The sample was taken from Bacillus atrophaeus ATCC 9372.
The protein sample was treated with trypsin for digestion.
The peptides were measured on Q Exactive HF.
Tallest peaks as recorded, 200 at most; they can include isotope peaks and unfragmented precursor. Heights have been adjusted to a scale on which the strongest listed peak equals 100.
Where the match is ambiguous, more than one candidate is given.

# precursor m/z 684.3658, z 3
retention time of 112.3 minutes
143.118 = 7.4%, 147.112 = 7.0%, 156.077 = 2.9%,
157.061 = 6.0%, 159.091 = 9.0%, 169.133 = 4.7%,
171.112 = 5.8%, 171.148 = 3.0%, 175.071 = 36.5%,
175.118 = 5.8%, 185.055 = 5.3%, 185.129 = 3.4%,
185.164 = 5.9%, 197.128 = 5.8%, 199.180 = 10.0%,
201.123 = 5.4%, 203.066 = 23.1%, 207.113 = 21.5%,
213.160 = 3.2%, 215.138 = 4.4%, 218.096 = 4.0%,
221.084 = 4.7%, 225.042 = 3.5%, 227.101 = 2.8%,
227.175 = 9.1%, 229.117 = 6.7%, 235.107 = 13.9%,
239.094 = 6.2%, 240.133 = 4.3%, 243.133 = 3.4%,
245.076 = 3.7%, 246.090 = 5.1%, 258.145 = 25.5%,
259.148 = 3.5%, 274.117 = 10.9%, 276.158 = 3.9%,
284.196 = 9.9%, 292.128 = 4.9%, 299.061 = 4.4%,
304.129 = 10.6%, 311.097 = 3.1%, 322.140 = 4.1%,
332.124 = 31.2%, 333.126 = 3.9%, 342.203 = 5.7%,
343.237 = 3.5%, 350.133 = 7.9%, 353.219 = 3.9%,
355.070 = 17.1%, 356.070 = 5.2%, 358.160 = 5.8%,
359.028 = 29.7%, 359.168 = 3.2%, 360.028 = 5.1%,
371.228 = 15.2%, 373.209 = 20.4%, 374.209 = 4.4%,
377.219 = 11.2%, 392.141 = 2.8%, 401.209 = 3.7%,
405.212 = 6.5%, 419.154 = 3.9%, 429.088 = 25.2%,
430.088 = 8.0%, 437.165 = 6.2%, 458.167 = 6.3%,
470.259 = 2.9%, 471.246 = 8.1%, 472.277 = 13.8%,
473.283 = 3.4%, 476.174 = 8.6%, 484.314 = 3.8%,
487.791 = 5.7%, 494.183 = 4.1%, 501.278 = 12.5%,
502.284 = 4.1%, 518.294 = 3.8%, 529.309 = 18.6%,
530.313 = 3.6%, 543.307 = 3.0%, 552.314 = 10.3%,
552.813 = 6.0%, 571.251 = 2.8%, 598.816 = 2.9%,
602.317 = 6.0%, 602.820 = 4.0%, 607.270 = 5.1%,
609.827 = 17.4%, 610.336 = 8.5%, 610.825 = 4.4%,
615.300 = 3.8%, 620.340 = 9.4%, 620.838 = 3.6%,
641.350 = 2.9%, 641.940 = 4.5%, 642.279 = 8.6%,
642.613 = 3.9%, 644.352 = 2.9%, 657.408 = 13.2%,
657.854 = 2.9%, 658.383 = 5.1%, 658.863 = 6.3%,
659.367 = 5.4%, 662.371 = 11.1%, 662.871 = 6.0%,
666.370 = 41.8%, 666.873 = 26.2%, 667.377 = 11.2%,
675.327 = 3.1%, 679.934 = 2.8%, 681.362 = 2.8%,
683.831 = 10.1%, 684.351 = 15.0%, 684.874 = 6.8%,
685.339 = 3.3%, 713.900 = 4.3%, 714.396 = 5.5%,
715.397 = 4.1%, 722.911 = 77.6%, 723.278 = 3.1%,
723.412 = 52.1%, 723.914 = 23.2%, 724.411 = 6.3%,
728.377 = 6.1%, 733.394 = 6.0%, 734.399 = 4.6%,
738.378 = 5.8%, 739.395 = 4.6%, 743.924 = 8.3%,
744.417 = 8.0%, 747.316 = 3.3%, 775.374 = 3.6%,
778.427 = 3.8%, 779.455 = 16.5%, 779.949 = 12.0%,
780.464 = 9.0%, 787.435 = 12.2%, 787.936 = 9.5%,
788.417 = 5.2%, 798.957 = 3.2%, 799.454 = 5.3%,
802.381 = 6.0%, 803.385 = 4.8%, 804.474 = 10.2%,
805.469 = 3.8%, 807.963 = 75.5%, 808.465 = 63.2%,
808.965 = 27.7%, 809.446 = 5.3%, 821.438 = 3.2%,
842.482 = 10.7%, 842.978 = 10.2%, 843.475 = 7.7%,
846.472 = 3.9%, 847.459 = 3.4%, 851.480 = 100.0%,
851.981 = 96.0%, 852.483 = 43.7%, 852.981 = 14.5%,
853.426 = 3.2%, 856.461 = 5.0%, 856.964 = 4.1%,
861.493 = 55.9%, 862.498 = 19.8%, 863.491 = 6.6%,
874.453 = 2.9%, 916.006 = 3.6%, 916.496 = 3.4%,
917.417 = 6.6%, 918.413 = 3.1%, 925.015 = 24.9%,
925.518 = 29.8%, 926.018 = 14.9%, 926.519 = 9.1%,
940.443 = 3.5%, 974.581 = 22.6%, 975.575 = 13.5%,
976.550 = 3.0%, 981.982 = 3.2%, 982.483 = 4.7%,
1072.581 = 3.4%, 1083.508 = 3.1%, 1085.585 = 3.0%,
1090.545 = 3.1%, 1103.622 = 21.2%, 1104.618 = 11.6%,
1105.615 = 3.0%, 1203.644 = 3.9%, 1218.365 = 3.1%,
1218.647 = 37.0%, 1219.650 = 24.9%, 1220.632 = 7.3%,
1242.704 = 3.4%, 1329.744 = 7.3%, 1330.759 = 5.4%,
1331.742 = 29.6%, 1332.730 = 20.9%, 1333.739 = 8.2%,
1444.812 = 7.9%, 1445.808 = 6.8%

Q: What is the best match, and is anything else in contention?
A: DSFSGIILDELGFKRPEK (prob. 99%)

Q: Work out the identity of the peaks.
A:
y15²⁺: 851.480
y15²⁺ 13C: 851.981
y12²⁺: 722.911
y14²⁺: 807.963
y14²⁺ 13C: 808.465
y7: 861.493
y12²⁺ 13C: 723.412
y15²⁺ 13C2: 852.483
y11²⁺: 666.370
y10: 1218.647
a2: 175.071
b3-H2O: 332.124
y16²⁺ 13C: 925.518
y11: 1331.742
y14²⁺ 13C2: 808.965
y11²⁺ 13C: 666.873
y2-H2O: 258.145
y10 13C: 1219.650
y16²⁺: 925.015
y12²⁺ 13C2: 723.914
b2: 203.066
y8: 974.581
int(SF-CO): 207.113
y9: 1103.622
y3: 373.209
y7 13C: 862.498
y4: 529.309
y10²⁺: 609.827
y13²⁺: 779.455
int(SGII): 371.228
y16²⁺ 13C2: 926.018
y15²⁺ 13C3: 852.981
int(SF): 235.107
y5: 657.408
y6-NH3: 787.435
y9 13C: 1104.618
y11²⁺ 13C2: 667.377
int(FSG-H2O): 274.117
y15-H2O²⁺: 842.482
y9²⁺: 552.314
y15-H2O²⁺ 13C: 842.978
y6: 804.474
int(II-CO): 199.180
int(GII): 284.196
y16²⁺ 13C3: 926.519
int(II): 227.175
b5-H2O: 476.174
int(ILDE): 471.246
y12: 1444.812
b3: 350.133
y15-H2O²⁺ 13C2: 843.475
int(GI-CO): 143.118
y1: 147.112
y12 13C: 1445.808
int(LD): 229.117
int(FSGI): 405.212
y12²⁺ 13C3: 724.411
b4: 437.165
y9²⁺ 13C: 552.813
int(LDE): 358.160
int(GI): 171.112
int(ILD): 342.203
y8²⁺: 487.791
y12-NH3²⁺: 714.396
int(LD-CO): 201.123
b2-H2O: 185.055
y14-NH3²⁺: 799.454
b6: 607.270
int(FSG): 292.128
y3 13C: 374.209
int(EL-CO): 215.138
y12-H2O²⁺: 713.900
a3: 322.140
b5: 494.183
b3-H2O 13C: 333.126
b4-H2O: 419.154
y2: 276.158
int(DE): 245.076
y4 13C: 530.313
y16-H2O²⁺: 916.006
y2-H2O 13C: 259.148
y16-NH3²⁺: 916.496
int(EL): 243.133
y14-H2O²⁺: 798.957
y9 13C2: 1105.615
y9-H2O²⁺: 543.307
y11-NH3²⁺: 657.854
int(PE): 227.101

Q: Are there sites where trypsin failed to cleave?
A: 1 skipped, after K14.

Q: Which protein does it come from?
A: Iron(III) dicitrate transporter binding lipoprotein (BATR1942_01785, A0ABN3Z772), residues 209 to 226.

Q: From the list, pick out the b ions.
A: b2, b3, b4, b5 and b6.